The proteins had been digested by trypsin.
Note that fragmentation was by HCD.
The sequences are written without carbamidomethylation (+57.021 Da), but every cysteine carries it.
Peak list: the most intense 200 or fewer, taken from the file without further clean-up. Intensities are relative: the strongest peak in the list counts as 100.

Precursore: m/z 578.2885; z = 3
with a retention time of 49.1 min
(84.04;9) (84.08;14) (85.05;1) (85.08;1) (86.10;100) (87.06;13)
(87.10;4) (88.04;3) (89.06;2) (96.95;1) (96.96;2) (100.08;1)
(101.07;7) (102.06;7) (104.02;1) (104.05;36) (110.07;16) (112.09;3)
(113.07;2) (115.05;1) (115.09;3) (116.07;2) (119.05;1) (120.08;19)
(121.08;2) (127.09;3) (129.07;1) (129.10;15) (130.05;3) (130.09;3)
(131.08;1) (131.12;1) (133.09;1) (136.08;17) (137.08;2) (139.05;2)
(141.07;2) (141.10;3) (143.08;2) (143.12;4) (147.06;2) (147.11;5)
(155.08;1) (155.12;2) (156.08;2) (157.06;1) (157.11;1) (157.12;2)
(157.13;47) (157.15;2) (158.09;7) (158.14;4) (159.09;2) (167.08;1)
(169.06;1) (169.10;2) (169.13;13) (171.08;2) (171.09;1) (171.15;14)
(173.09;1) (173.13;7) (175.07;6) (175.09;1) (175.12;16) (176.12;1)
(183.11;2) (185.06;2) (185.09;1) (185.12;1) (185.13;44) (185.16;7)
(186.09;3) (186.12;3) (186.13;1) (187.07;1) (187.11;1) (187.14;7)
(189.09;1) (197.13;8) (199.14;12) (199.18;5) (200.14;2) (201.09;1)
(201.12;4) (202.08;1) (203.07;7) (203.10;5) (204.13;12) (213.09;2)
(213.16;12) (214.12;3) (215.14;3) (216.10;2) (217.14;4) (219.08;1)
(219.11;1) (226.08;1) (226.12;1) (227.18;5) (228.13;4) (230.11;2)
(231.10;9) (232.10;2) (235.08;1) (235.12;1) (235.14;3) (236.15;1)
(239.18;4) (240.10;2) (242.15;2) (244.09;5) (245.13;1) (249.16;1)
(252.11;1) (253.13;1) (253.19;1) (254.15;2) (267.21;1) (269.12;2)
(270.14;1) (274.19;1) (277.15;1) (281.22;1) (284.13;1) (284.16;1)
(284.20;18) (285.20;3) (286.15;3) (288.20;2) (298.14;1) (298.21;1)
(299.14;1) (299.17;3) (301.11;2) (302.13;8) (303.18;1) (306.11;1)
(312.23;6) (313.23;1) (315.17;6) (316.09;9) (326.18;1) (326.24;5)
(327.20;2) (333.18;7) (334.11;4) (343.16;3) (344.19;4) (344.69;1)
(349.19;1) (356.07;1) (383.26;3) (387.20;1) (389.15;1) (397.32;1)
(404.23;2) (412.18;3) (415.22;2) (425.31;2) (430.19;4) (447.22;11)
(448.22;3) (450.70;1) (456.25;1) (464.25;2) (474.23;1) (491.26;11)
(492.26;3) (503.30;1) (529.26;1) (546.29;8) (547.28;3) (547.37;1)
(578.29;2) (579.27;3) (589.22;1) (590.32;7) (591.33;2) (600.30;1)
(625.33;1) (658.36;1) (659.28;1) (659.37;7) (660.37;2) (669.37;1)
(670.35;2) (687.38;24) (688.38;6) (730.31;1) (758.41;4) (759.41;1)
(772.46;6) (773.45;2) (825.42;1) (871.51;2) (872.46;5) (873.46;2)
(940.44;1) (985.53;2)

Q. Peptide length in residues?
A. Residues: 16.

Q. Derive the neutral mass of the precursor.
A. Evaluating 3 × (m/z − 1.00728) gives 1731.844 Da.

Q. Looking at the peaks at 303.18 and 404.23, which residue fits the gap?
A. For a gap of 101.05, the match is threonine (T), with residue mass 101.05.

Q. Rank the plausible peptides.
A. DSMITEALNAPVSTQR (0.99)

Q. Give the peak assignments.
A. 84.04: imm E-H2O; 85.05: imm E-H2O isotope; 86.10: imm L/I; 87.06: imm N; 87.10: imm L/I isotope; 88.04: a1; 101.07: imm Q; 102.06: imm E; 104.05: imm M; 112.09: imm R-NH3; 157.11: y1-H2O; 158.09: y1-NH3; 175.07: a2; 175.12: y1; 176.12: y1 isotope; 185.06: b2-H2O; 203.07: b2; 286.15: y2-NH3; 299.17: int. ALN; 302.13: int. TEA; 303.18: y2; 306.11: a3; 316.09: b3-H2O; 334.11: b3; 344.19: y6^2; 344.69: y6^2 isotope; 387.20: y3-NH3; 404.23: y3; 415.22: int. ITEA; 474.23: y4-NH3; 491.26: y4; 492.26: y4 isotope; 590.32: y5; 591.33: y5 isotope; 659.28: b6-H2O; 669.37: y6-H2O; 670.35: y6-NH3; 687.38: y6; 688.38: y6 isotope; 730.31: b7-H2O; 758.41: y7; 872.46: y8; 873.46: y8 isotope; 985.53: y9
Probably mixed in: AIVVLLVNEGK (2+), giving 147.11: y1; 185.13: b2; 204.13: y2; 284.20: b3; 333.18: y3; 383.26: b4; 447.22: y4; 546.29: y5; 659.37: y6; 772.46: y7